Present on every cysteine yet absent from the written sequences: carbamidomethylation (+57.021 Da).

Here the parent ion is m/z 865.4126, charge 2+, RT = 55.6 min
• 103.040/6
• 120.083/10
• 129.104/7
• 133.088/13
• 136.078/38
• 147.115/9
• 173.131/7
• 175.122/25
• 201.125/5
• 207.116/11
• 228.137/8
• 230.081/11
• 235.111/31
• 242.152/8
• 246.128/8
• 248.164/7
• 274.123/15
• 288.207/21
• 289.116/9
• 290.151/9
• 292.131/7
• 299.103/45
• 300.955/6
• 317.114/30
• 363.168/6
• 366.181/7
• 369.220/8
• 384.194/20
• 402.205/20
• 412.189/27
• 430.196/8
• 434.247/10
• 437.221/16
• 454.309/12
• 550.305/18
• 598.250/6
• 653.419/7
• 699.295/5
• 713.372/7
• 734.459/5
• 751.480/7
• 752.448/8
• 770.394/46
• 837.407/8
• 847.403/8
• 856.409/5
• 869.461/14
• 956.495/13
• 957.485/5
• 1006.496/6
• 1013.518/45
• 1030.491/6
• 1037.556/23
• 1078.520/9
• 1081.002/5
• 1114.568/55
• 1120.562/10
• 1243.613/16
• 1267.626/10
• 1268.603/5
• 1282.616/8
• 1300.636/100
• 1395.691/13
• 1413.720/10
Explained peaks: y1 +R at 175.122, y2 +D at 290.151, y3 +F at 437.221, y4 +L at 550.305, y5 +Y at 713.372, y6 +G at 770.394, y7 +V at 869.461, y8 +S at 956.495, y9 +G at 1013.518, y10 +T at 1114.568, y11 +E at 1243.613, y12 +G at 1300.636, y13 +I at 1413.720, b3 +N[+0.9840]GG at 230.081, b4 +S at 317.114, b5 +I at 430.196, y12-H2O at 1282.616, b4-H2O at 299.103, b5-H2O at 412.189, b7-H2O at 598.250, a4 at 289.116, a5 at 402.205, p-H2O^2+ at 856.409, internal SI-CO at 173.131, internal SI at 201.125, imm F at 120.083, imm Y at 136.078
Top candidate: N[+0.9840]GGSIGETGSVGYLFDR
ID confidence: 98%
Not ruled out: none
PTMs: deamidation on N1
Molecular formula: C74H112N20O28
Calculated mass: 1728.7955 Da
Error: +8.8 ppm
Explained intensity: 63%
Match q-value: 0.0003
Protein match: Probable transcriptional regulatory protein CKN69_12720 (CKN69_12720, A0A5F0MD44)
Location: 120-136
Protein's organism: Carnobacterium divergens
Observed mass: 1728.811 Da
Residues the ladder does not order: N1-G3

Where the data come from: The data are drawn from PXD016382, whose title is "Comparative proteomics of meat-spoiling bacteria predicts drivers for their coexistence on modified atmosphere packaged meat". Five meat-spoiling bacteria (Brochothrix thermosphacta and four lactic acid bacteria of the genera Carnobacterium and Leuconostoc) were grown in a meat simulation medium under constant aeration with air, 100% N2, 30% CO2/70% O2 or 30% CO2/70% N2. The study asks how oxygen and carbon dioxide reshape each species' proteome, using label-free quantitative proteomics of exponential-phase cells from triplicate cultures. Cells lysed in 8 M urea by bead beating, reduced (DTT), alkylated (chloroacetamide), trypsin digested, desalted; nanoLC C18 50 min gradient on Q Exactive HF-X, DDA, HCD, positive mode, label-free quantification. Sample conditions: material: bacterial cells; medium: meat simulation medium; time: exponential growth phase. Digestion was done with trypsin. Note that the data were acquired on Q Exactive HF-X with HCD fragmentation.